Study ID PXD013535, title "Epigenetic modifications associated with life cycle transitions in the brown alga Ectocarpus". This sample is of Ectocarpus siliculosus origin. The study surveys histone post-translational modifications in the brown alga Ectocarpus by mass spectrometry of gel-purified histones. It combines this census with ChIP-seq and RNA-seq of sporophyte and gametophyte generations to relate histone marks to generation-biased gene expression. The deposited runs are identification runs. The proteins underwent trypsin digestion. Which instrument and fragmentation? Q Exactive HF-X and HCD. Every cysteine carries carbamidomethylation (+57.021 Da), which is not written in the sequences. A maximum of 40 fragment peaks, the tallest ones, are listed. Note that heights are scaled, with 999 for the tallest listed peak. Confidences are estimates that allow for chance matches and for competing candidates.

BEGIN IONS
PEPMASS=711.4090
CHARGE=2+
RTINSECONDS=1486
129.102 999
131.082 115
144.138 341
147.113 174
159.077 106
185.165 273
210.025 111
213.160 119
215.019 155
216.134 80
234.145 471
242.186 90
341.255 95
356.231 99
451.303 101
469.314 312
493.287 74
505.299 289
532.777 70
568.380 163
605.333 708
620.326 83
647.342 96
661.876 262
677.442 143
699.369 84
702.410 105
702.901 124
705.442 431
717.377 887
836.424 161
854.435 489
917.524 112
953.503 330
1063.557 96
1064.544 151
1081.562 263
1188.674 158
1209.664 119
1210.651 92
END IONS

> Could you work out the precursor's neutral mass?
Mass (neutral) 1420.803 Da, computed as (m/z − 1.00728) × 2.

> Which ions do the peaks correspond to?
y1 +K 147.113, y2 +S 234.145, y5 +TGI 505.299, y6 +D 620.326, y7 +P 717.377, y8 +H 854.435, y9 +V 953.503, y10 +Q 1081.562, y11 +K 1209.664, y11++ 605.333, y12++ +L 661.876, b2 +VL 213.160, b3 +K 341.255, b4 +Q 469.314, b5 +V 568.380, b6 +H 705.442, b8 +PD 917.524, b11 +TGI 1188.674, y1-H2O 129.102, y2-H2O 216.134, y7-H2O 699.369, y8-H2O 836.424, y10-H2O 1063.557, y10-NH3 1064.544, y10-NH3++ 532.777, b4-H2O 451.303, a2 185.165, a6 677.442, precursor-H2O++ 702.410, precursor-NH3++ 702.901, int(TG-CO) 131.082, int(TG) 159.077, int(LK) 242.186, int(KQV) 356.231, int(KQVH) 493.287

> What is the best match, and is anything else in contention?
VLKQVHPDTGISK - 0.99

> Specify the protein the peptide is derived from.
Histone H2B (Esi_0037_0094, D7FWI8), residues 36 to 48.